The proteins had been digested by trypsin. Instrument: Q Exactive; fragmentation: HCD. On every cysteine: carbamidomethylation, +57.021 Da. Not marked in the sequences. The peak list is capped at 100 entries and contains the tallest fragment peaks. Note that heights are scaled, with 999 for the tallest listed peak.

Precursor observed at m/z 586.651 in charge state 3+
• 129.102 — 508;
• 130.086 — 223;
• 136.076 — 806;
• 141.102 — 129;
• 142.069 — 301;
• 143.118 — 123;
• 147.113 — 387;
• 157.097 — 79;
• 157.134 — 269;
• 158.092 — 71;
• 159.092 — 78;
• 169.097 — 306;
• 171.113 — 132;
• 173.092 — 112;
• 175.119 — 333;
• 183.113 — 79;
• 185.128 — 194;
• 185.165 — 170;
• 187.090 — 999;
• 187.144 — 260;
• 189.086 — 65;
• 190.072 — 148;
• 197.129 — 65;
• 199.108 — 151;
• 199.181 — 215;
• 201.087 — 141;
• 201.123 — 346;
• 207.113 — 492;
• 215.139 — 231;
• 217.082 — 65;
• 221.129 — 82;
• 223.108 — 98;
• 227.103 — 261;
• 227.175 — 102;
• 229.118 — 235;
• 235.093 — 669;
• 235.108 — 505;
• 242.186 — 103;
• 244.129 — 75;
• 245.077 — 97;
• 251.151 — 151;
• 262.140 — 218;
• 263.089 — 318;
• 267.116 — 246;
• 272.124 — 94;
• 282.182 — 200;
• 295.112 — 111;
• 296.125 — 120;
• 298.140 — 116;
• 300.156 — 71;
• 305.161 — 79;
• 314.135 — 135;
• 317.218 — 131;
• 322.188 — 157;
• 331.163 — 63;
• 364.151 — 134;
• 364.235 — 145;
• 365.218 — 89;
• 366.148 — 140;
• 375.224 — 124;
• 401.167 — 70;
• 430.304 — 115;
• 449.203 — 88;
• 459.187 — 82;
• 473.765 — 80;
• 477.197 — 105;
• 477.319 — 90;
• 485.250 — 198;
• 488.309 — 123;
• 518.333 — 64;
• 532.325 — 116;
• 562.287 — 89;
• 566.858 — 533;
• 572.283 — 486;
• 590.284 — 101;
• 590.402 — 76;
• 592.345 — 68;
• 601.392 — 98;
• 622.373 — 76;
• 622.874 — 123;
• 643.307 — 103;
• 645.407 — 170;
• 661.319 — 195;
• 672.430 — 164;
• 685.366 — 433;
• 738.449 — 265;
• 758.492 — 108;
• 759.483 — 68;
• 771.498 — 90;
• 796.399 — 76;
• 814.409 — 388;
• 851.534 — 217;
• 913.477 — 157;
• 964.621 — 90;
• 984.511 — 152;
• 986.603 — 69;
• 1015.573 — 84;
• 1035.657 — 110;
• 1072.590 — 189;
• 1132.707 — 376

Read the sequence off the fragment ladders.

The precursor's neutral mass is 1756.931 Da, given m/z 586.651 and charge 3+.

y-ion series, C-terminus onward, starting at 19.018 (water plus a proton):
y1 147.113: +128.095 = K
y2 262.140: +115.027 = D
y3 375.224: +113.084 = L/I
y4 488.309: +113.085 = L/I
y5 601.392: +113.083 = L/I
y6 738.449: +137.057 = H
y7 851.534: +113.085 = L/I
y8 964.621: +113.087 = L/I
y9 1035.657: +71.036 = A
y10 1132.707: +97.050 = P
The last y ion falls 625.23 short of MH+, which corresponds to residues not identified by this step

Putting the steps together: {625.23}PALLHLLLDK. This is not a full sequence. Leu and Ile weigh the same, so both are written L.

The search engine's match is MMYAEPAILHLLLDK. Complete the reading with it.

625.23 Da is MMYAE, whose residues add up to 625.224.
Peptide mass: 1756.926 Da (calculated).

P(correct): 99%
Marked peaks:
147.11: y1+
262.14: y2+
375.22: y3+
488.31: y4+
601.39: y5+
738.45: y6+
851.53: y7+
964.62: y8+
1035.66: y9+
518.33: y9++
1132.71: y10+
566.86: y10++
263.09: b2+
129.10: y1-H2O+
130.09: y1-NH3+
244.13: y2-H2O+
622.37: y11-H2O++
245.08: b2-H2O+
235.09: a2+
282.18: internal-PAI
298.14: internal-AEP
364.15: internal-YAE
364.24: internal-ILH
366.15: internal-MYA
477.32: internal-ILHL
532.33: internal-PAILH
645.41: internal-PAILHL
136.08: Y immonium